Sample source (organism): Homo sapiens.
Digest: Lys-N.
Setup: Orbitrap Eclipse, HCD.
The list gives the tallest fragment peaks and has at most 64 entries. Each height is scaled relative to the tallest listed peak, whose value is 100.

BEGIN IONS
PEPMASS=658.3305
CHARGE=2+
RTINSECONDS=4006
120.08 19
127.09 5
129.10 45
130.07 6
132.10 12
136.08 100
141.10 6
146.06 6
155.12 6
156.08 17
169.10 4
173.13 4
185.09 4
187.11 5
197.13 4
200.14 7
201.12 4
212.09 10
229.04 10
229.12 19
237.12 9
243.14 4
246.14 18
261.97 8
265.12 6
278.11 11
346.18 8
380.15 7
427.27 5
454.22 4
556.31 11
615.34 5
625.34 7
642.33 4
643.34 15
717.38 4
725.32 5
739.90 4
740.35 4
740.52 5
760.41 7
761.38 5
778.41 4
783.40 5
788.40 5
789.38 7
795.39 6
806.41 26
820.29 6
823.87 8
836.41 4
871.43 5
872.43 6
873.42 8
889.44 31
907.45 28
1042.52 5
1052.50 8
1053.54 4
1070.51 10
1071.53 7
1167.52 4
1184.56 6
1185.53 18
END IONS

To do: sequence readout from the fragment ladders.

For the precursor at m/z 658.3305 in charge state 2+, the neutral mass is 1314.646 Da.

The b series goes from the N-terminus, and its starting value is a proton (1.007):
b? 427.27: +426.26 = an unassigned stretch
b? 556.31: +129.04 = E
b? 643.34: +87.03 = S
b? 806.41: +163.07 = Y
b? 907.45: +101.04 = T
b? 1070.51: +163.06 = Y
b? 1184.56: +114.05 = N
What remains between the final b ion and the whole peptide (MH+, less water)? 113.08 = L/I

From these steps alone: [gap 426.26]ESYTYNL. L = Leu or Ile.

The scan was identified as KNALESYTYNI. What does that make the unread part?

KNAL accounts for the 426.26 gap (calc. 426.259).
Peptide mass: 1314.646 Da (calculated).

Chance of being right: 99%
Peak identities:
y1: 132.10
immonium Y: 136.08
y2-NH3: 229.12
internal YT-CO: 237.12
y2: 246.14
internal YT: 265.12
internal YN: 278.11
internal ESY: 380.15
b4: 427.27
b8^2: 454.22
b5: 556.31
b6-H2O: 625.34
b6: 643.34
a7: 778.41
b7-H2O: 788.40
b7-NH3: 789.38
b7: 806.41
b8-H2O: 889.44
b8: 907.45
a9: 1042.52
b9-H2O: 1052.50
b9: 1070.51
b10-NH3: 1167.52
b10: 1184.56